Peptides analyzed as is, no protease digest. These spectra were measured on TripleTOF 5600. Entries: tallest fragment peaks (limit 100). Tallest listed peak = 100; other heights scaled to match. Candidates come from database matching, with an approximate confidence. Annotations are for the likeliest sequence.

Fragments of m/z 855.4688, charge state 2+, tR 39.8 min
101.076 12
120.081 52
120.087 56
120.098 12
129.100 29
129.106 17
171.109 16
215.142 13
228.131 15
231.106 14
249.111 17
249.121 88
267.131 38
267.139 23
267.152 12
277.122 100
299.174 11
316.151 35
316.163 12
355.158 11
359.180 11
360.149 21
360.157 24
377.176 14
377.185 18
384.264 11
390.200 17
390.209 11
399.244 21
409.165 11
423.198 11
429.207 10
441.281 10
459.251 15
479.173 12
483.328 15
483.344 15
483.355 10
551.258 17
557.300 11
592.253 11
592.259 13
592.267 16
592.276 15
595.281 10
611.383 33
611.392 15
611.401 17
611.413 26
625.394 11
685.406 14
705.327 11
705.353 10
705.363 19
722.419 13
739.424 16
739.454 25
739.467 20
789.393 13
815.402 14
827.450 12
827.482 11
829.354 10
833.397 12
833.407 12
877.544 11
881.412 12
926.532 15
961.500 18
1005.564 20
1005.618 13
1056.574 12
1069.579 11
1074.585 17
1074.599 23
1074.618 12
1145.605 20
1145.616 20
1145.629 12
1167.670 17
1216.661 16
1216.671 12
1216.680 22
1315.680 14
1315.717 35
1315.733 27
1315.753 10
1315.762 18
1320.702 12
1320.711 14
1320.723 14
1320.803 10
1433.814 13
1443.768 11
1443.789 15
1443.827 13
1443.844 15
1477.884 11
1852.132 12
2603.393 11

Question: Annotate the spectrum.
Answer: [(120.08, "Imm-F"), (249.12, "a2"), (267.13, "y2"), (277.12, "b2"), (299.17, "int. AVQ"), (316.15, "int. ISD"), (377.19, "y3-H2O"), (384.26, "int. AKIA"), (390.20, "b3"), (592.26, "b5"), (705.35, "b6"), (722.42, "b14²⁺"), (815.40, "b8-H2O"), (833.41, "b8"), (877.54, "y8"), (961.50, "b9"), (1005.56, "y10"), (1056.57, "b10-H2O"), (1074.59, "b10"), (1145.62, "b11"), (1216.66, "b12"), (1315.73, "b13"), (1320.71, "y13"), (1433.81, "y14"), (1443.79, "b14")]

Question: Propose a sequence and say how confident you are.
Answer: FEISDIGAKIAAVQFT
Confidence: 99%

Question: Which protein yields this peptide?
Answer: Cochlin (COCH, O43405), residues 397 to 412.